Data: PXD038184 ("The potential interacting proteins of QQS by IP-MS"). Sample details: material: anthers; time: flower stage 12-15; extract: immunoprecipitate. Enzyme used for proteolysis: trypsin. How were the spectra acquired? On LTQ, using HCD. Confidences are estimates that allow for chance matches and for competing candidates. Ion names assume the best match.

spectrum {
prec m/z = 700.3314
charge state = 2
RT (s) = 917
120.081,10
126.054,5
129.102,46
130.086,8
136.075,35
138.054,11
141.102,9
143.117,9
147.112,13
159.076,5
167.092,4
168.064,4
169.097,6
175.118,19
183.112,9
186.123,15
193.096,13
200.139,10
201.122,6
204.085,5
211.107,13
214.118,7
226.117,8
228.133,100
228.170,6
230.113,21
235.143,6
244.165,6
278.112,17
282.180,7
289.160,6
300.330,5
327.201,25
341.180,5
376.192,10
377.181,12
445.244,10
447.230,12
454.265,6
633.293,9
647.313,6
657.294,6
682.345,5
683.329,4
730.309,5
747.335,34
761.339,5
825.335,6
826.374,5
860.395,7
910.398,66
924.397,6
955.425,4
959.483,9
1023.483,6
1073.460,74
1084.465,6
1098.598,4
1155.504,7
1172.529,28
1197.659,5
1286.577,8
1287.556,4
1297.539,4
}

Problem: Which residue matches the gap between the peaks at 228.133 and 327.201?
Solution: The step is 99.068; valine (V) has residue mass 99.068 and matches it.

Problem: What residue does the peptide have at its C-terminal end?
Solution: Arginine, written R.

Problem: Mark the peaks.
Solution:
ion	m/z
y1+ +R	175.118
y3+ +GG	289.160
y4+ +S	376.192
y5+ +A	447.230
y6+ +E[+57.0215]	633.293
y7+ +N	747.335
y8+ +Y	910.398
y9+ +Y	1073.460
y10+ +V	1172.529
y11+ +N	1286.577
b2+ +IN	228.133
b3+ +V	327.201
y7-NH3+	730.309
y10-NH3+	1155.504
b2-NH3+	211.107
a2+	200.139
int. AS	159.076
int. NV-CO	186.123
int. NV	214.118
int. YN	278.112
int. NVY	377.181
immonium Y	136.075

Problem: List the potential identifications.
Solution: INVYYNE[+57.0215]ASGGR - 0.90

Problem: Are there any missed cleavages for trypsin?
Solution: Zero.